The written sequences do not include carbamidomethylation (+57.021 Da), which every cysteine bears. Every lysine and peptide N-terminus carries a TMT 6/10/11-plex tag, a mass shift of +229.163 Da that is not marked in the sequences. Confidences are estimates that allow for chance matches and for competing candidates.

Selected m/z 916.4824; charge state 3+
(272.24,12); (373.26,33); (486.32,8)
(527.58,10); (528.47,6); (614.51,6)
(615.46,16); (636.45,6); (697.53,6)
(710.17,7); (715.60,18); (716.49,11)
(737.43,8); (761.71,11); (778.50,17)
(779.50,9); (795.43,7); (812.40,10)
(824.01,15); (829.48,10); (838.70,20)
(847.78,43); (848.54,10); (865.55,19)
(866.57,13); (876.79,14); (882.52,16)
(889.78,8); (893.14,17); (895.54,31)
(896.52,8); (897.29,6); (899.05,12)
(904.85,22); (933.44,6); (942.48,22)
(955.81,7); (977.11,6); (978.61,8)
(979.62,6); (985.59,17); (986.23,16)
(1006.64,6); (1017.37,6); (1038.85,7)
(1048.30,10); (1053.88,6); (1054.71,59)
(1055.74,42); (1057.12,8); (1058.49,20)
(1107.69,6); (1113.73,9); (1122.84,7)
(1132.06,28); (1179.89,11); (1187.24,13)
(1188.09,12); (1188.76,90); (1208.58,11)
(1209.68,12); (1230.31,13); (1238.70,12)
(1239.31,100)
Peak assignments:
272.24	y2
373.26	y3
486.32	y4
615.46	y5
778.50	y6
865.55	y7
978.61	y8
1107.69	y9
1208.58	y10
847.78	y15^2
1017.37	y19^2
527.58	b3
614.51	b4
715.60	b5
1054.71	b9
985.59	b18^2
1238.70	b22^2
838.70	y15-H2O^2
761.71	b14-H2O^2
876.79	b16-H2O^2
1122.84	b20-H2O^2
716.49	b5+i
779.50	y6+i
866.57	y7+i
979.62	y8+i
1055.74	b9+i
Ranked matches:
1. ALLSTPNGAPEGTTTEISYEITPR: very strong, 99%
Modified residues: only the fixed ones | Calculated monoisotopic mass: 2746.4228 Da | Error: +0.9 ppm | Bonds covered: 13 of 23 | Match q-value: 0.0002 | Source protein: Bromodomain adjacent to zinc finger domain protein 2A (BAZ2A, Q9UIF9) | Measured neutral mass: 2746.425 Da | Residues whose order the peaks leave open: A1-L3, P6-A9, P10-T14, P23-R24

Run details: Species of origin: Homo sapiens. Recorded for this sample: run type: fraction series; strain: Jurkat; material: cells; health: T-cell acute lymphoblastic leukemia cell line; time: 4 hours; tmt channels: vehicle (DMSO) x3, ALV1 1 µM, ALV2 1 µM; fraction: 18. Enzymatic digestion was performed using trypsin. Recorded with CID fragmentation (instrument: Orbitrap Fusion Lumos). Fragment tolerance: 0.5 m/z.